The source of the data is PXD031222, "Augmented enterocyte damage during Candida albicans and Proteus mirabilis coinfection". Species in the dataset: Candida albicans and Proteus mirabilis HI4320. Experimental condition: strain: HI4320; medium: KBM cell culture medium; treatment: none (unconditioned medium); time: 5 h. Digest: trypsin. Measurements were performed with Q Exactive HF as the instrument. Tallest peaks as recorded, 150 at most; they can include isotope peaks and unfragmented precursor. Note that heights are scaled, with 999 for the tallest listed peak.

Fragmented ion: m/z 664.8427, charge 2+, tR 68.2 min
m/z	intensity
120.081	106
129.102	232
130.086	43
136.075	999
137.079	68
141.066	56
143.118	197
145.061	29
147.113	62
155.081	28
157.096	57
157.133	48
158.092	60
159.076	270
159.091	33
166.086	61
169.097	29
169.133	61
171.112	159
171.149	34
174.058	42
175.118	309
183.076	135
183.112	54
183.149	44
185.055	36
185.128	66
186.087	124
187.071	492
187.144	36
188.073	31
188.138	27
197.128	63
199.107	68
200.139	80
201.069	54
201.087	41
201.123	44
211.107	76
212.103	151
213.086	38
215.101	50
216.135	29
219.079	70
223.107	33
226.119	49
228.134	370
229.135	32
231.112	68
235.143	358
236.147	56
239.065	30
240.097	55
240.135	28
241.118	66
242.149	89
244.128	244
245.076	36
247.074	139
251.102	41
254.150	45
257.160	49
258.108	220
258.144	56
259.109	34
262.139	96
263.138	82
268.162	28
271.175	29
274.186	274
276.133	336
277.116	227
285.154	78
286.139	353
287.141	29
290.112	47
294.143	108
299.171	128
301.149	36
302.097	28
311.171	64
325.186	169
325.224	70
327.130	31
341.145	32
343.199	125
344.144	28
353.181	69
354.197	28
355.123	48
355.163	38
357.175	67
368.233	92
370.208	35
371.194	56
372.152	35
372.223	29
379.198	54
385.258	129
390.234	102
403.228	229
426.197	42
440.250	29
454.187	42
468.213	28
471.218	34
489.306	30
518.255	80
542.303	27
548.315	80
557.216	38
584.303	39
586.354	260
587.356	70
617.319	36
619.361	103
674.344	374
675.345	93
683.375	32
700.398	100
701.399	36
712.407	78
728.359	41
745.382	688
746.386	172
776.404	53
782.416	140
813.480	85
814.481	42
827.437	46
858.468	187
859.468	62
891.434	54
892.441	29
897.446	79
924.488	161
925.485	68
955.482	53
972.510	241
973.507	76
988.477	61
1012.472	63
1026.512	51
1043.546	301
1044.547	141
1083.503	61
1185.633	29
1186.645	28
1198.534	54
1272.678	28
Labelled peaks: 175.118 y1 +R, 274.186 y2 +V, 403.228 y3 +E, 518.255 y4 +D, 617.319 y5 +V, 674.344 y6 +G, 745.382 y7 +A, 858.468 y8 +I, 972.510 y9 +N, 1043.546 y10 +A, 187.071 b2 +DA, 286.139 b3 +V, 357.175 b4 +A, 471.218 b5 +N, 584.303 b6 +I, 158.092 y1-NH3, 257.160 y2-NH3, 728.359 y7-NH3, 955.482 y9-NH3, 1026.512 y10-NH3, 159.076 a2, 258.144 a3, 228.134 AGV internal, 242.149 AVA internal, 285.154 VAN internal, 299.171 ANI internal, 344.144 VDE internal, 370.208 ANIA internal, 188.073 b2 13C, 229.135 AGV internal 13C, 287.141 b3 13C, 675.345 y6 13C, 746.386 y7 13C, 859.468 y8 13C, 973.507 y9 13C, 1044.547 y10 13C
Suggested sequence: DAVANIAGVDEVR
Match probability: 99%
Modified residues: none
Molecular formula: C55H93N17O21
Theoretical neutral mass: 1327.6732 Da
Precursor error: -1.8 ppm
Matched intensity: 38%
Cleavages seen: 11 of 12
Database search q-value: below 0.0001
Residues whose order the peaks leave open: D1-A2